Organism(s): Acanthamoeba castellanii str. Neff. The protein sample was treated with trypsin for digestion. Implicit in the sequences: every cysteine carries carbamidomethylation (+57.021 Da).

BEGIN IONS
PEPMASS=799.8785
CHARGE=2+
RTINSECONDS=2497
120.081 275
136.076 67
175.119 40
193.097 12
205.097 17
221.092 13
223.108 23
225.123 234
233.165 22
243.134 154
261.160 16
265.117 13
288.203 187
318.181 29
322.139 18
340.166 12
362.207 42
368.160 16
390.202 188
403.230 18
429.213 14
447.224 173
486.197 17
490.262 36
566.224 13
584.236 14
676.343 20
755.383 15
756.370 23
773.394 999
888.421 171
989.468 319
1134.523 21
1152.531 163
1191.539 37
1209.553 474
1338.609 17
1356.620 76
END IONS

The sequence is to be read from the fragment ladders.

The precursor's neutral mass is 1597.742 Da, given m/z 799.8785 and charge 2+.

y ladder, read from the C-terminal end, beginning with water plus a proton (19.018):
y1 175.119: +156.101 = R
y2 288.203: +113.084 = L/I
y3 403.230: +115.027 = D
y4 490.262: +87.032 = S
y5 676.343: +186.081 = W
y6 773.394: +97.051 = P
y7 888.421: +115.027 = D
y8 989.468: +101.047 = T
y9 1152.531: +163.063 = Y
y10 1209.553: +57.022 = G
y11 1356.620: +147.067 = F
Taking the last y ion from MH+ leaves 242.13 = possibly E + L/I, or K + N

Take a proton (1.007) as the start and read the b series from the N-terminus:
b2 243.134: +242.127 = possibly E + L/I, or K + N
b3 390.202: +147.068 = F
b4 447.224: +57.022 = G

Result: {242.127}FGYTDPWSDLR, incomplete where a mass is shown. Mass does not tell L from I, so L stands for either.

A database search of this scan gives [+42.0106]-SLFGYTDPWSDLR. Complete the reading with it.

[+42.0106]-SL accounts for the 242.127 gap (calc. 242.127).
The whole peptide comes to 1597.741 Da, against 1597.742 measured.

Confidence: firm
Identified fragments:
m/z 175.119: y1
m/z 288.203: y2
m/z 403.230: y3
m/z 490.262: y4
m/z 676.343: y5
m/z 773.394: y6
m/z 888.421: y7
m/z 989.468: y8
m/z 1152.531: y9
m/z 1209.553: y10
m/z 1356.620: y11
m/z 243.134: b2
m/z 390.202: b3
m/z 447.224: b4
m/z 755.383: y6-18
m/z 756.370: y6-17
m/z 1134.523: y9-18
m/z 1191.539: y10-18
m/z 1338.609: y11-18
m/z 225.123: b2-18
m/z 429.213: b4-18
m/z 362.207: a3
m/z 193.097: int(GY-28)
m/z 205.097: int(FG)
m/z 221.092: int(GY)
m/z 233.165: int(LF-28)
m/z 261.160: int(LF)
m/z 265.117: int(YT)
m/z 318.181: int(LFG)
m/z 322.139: int(GYT)
m/z 368.160: int(FGY)
m/z 486.197: int(DPWS)
m/z 120.081: Imm-F
m/z 136.076: Imm-Y